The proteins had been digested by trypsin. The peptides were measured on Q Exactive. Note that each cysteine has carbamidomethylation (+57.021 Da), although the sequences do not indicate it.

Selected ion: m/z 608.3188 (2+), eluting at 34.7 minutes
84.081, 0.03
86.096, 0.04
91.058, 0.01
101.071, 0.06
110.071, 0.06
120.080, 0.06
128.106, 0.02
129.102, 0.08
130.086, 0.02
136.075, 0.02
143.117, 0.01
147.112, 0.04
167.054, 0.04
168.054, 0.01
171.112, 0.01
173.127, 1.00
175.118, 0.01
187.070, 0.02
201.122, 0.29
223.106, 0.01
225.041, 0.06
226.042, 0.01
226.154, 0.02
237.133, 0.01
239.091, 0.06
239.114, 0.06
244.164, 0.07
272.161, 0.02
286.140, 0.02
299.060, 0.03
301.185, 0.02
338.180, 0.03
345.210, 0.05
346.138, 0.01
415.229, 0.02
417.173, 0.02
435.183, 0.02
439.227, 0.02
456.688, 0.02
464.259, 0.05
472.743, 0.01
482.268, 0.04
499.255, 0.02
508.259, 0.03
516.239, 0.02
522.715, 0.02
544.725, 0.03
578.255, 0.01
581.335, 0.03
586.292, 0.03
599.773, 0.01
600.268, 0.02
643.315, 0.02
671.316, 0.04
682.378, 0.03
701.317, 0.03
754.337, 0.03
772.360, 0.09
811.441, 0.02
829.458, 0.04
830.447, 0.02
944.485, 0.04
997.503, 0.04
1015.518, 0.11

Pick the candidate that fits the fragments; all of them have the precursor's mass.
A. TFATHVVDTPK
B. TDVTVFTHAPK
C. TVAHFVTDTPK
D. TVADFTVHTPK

D, which is TVADFTVHTPK.

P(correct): 0.99
Matched peaks: y(1) 147.112, y(2) 244.164, y(3) 345.210, y(4) 482.268, y(5) 581.335, y(6) 682.378, y(7) 829.458, y(7)++ 415.229, y(8) 944.485, y(8)++ 472.743, y(9) 1015.518, y(9)++ 508.259, b(2) 201.122, b(3) 272.161, y(1)-H2O 129.102, y(1)-NH3 130.086, y(2)-H2O 226.154, y(4)-H2O 464.259, y(7)-H2O 811.441, y(9)-H2O 997.503, y(9)-H2O++ 499.255, b(5)-H2O 516.239, a(2) 173.127, VA-CO internal 143.117, VA internal 171.112, AD internal 187.070, VH internal 237.133, HT internal 239.114, VAD internal 286.140, TVH internal 338.180, ADFT internal 435.183, TVHT internal 439.227, K-NH3 immonium 84.081, H immonium 110.071, F immonium 120.080